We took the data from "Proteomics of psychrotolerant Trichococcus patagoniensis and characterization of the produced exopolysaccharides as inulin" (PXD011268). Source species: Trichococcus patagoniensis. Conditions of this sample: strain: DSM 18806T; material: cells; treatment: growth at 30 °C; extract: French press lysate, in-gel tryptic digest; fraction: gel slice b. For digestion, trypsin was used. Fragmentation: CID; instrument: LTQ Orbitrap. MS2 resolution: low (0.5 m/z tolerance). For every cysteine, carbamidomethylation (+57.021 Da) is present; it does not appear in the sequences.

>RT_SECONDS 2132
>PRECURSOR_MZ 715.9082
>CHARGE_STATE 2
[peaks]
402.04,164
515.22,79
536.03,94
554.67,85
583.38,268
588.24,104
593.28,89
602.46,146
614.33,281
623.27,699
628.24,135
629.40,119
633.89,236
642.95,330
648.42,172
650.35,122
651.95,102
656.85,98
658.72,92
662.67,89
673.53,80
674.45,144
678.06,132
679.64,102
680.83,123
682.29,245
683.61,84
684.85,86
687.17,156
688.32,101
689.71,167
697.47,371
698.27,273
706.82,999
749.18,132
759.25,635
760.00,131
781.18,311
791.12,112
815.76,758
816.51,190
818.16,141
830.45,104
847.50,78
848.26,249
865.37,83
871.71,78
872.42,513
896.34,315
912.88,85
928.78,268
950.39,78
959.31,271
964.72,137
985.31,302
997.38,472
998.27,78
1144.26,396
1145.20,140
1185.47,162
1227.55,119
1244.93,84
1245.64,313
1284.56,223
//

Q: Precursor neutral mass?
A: It is 1429.802 Da, since (m/z − 1.00728) × 2 gives that value.

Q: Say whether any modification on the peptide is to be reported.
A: The answer is no.

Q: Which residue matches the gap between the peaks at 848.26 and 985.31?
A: Here the gap is 137.05, a match for histidine (H) with its residue mass of 137.06.

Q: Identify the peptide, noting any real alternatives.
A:
  GKTFTDVVHSLVK, confident

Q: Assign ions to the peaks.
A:
682.29 y(6)
781.18 y(7)
896.34 y(8)
997.38 y(9)
1245.64 y(11)
623.27 y(11)^2+
749.18 b(7)
848.26 b(8)
985.31 b(9)
1185.47 b(11)
593.28 b(11)^2+
1284.56 b(12)
642.95 b(12)^2+
1227.55 y(11)-H2O
706.82 precursor-H2O^2+
998.27 y(9) 13C